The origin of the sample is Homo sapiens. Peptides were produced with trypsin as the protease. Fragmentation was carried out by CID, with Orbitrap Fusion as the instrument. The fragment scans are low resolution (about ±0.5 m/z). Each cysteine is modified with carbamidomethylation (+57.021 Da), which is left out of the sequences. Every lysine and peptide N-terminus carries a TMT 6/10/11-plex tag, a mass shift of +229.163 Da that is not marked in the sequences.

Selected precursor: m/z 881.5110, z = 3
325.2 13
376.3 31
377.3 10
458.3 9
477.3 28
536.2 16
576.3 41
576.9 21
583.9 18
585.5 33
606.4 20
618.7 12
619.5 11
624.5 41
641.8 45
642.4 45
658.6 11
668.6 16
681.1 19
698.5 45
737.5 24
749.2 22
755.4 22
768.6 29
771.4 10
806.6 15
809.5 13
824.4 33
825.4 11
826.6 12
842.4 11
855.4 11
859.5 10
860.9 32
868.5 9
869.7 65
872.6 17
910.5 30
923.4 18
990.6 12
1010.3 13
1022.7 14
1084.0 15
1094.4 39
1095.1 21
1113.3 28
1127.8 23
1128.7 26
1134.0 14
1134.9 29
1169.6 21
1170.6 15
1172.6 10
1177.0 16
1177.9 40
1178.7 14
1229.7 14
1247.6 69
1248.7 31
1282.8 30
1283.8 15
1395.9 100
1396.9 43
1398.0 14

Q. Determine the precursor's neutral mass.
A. 2641.511 Da [(m/z − 1.00728) × 3].

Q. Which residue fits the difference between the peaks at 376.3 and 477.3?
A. With a residue mass of 101.0, threonine (T) matches the gap of 101.0.

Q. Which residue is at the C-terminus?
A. That is lysine (K).

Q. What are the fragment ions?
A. y1+ +K = 376.3, y2+ +T = 477.3, y3+ +E = 606.4, y4+ +M = 737.5, y5+ +S = 824.4, y6+ +V = 923.4, y10+ = 1247.6, y10++ = 624.5, y11++ +L = 681.1, b5+ = 768.6, b9+ = 1169.6, b9++ = 585.5, b10+ +I = 1282.8, b10++ = 641.8, b11+ +L = 1395.9, b11++ = 698.5, b15++ = 860.9, b16++ +V = 910.5, b20++ = 1134.0, y10-H2O+ = 1229.7, b18-H2O++ = 1010.3, y1+ 13C = 377.3, y5+ 13C = 825.4, b9+ 13C = 1170.6, y10+ 13C = 1248.7, b10+ 13C = 1283.8, b11+ 13C = 1396.9

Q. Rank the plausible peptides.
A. LNPTLSQSVILPGGLVSMETK
How sure: high, 99%

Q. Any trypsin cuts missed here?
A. None were missed.

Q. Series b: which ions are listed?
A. b5, b9, b10, b11, b15, b16 and b20.

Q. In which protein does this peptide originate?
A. Transcription factor 20 (TCF20, Q9UGU0), residues 900 to 920.